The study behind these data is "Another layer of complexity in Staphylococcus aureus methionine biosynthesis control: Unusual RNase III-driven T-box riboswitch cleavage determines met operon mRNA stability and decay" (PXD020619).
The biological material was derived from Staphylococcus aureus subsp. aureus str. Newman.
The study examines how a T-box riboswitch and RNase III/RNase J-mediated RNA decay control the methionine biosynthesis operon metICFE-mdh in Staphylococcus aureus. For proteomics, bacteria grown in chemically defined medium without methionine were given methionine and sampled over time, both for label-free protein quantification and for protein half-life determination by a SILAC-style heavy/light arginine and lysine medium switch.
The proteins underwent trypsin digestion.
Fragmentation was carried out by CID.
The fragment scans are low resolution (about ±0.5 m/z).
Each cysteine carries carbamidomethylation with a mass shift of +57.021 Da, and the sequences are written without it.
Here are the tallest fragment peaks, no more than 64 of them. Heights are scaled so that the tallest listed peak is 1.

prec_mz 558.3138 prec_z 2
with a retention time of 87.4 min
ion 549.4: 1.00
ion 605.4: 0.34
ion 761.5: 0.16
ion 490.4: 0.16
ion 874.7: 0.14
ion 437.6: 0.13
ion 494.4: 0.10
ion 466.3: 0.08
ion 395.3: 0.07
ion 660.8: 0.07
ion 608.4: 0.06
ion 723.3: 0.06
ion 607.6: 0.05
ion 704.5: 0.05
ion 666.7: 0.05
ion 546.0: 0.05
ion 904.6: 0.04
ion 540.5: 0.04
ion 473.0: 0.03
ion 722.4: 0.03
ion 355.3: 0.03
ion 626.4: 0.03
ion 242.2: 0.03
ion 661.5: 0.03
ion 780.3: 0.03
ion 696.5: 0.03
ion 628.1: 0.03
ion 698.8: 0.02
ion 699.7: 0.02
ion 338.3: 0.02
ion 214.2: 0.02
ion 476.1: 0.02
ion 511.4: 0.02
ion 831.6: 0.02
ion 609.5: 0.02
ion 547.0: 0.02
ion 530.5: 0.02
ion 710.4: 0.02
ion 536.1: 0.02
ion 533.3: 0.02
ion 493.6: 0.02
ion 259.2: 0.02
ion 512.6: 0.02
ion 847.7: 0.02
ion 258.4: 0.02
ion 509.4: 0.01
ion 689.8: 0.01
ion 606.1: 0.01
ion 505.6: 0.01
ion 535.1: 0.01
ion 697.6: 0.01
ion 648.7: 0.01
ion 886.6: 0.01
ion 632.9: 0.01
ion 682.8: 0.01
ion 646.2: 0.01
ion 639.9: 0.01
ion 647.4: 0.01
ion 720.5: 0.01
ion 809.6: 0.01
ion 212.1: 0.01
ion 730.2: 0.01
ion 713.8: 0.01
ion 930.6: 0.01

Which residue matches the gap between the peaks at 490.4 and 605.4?
For a gap of 115.0, the match is aspartate (D), with residue mass 115.0.

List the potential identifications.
{"QILGVDPAFR": "99%"}

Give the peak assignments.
{"549.4": "precursor-H2O²⁺", "605.4": "y5", "761.5": "y7", "490.4": "y4", "874.7": "y8", "437.6": "y8²⁺", "494.4": "b5-NH3 or y9²⁺", "395.3": "b4-NH3", "608.4": "b6-H2O", "723.3": "b7", "704.5": "y6", "355.3": "b3", "626.4": "b6", "242.2": "b2", "338.3": "b3-NH3", "214.2": "a2", "511.4": "b5"}

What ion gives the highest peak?
m/z 549.4, ion precursor-H2O²⁺, the whole peptide after loss of water.

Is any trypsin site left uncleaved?
Count: 0.